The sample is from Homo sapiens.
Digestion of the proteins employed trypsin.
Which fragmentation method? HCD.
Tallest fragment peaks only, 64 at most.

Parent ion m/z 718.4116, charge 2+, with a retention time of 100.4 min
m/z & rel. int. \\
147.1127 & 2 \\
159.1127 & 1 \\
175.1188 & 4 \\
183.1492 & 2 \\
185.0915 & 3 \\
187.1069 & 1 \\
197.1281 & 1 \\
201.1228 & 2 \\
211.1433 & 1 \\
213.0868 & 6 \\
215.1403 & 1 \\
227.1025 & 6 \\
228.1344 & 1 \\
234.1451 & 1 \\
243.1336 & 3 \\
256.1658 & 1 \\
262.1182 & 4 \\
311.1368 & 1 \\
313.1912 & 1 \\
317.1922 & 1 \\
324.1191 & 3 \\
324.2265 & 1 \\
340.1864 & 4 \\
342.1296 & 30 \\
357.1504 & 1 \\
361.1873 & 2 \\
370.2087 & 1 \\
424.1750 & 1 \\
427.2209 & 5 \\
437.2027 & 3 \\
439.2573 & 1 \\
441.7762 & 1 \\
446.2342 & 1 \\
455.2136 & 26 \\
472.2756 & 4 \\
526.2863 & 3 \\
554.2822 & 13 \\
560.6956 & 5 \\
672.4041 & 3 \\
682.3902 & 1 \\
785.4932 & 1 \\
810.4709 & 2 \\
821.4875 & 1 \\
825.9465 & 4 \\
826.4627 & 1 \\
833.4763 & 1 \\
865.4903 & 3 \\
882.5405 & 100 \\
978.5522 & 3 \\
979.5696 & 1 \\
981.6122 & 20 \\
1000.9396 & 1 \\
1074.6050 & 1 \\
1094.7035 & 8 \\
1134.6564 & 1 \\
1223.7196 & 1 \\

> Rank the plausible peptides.
1. DPQ[+0.9840]LVPILIEAAR: 99%

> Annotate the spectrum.
y1 175.1188; int. PI-CO 183.1492; a2 185.0915; int. VP 197.1281; int. PI 211.1433; b2 213.0868; int. Q[+0.9840]L-CO 215.1403; int. PQ[+0.9840] 227.1025; int. Q[+0.9840]L 243.1336; y3 317.1922; b3-H2O 324.1191; int. PIL 324.2265; int. PQ[+0.9840]L 340.1864; b3 342.1296; a4 427.2209; b4-H2O 437.2027; int. PQ[+0.9840]LV 439.2573; y8++ 441.7762; y4 446.2342; b4 455.2136; a5 526.2863; b5 554.2822; y6 672.4041; y7 785.4932; y8 882.5405; y9 981.6122; y10 1094.7035; y11 1223.7196

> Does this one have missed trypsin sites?
None present.

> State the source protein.
Sterol-4-alpha-carboxylate 3-dehydrogenase, decarboxylating (NSDHL, Q15738), residues 208 to 220.

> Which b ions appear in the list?
b2, b3, b4 and b5.

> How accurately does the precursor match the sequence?
The theoretical value, m/z 718.4114, yields a relative error of +0.3 ppm.